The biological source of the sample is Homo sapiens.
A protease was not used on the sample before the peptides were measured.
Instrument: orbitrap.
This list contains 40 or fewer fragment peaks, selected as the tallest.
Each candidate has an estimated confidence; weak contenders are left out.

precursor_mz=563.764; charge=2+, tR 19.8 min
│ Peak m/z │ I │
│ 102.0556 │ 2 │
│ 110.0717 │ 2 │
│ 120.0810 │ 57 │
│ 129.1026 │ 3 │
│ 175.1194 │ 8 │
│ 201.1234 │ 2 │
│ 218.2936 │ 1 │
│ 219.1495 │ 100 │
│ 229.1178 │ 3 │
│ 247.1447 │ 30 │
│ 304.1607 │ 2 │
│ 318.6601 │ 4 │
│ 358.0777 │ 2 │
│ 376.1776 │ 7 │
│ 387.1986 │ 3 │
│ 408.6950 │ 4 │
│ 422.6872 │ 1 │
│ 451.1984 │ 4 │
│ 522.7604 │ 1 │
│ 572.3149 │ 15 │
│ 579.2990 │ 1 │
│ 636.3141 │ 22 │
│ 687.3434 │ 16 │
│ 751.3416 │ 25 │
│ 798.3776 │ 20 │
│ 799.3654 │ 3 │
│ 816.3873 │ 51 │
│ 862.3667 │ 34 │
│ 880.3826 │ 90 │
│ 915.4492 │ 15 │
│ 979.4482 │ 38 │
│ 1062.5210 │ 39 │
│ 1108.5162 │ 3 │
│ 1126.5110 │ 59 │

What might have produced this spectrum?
{"FVEDGKM(ox)ER": "almost certain, 99%"}

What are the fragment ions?
102.06 imm(E), 120.08 imm(F), 175.12 y1, 201.12 VE-CO internal, 219.15 a2, 229.12 VE internal, 247.14 b2, 304.16 y2, 318.66 y5++, 376.18 y6++, 387.20 y3-CH4SO, 451.20 y3, 572.31 y5-CH4SO, 579.30 y4, 636.31 y5, 687.34 y6-CH4SO, 751.34 y6, 816.39 y7-CH4SO, 862.37 y7-H2O, 880.38 y7, 915.45 y8-CH4SO, 979.45 y8

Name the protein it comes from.
AP-2 complex subunit beta (AP2B1, P63010), residues 826 to 834.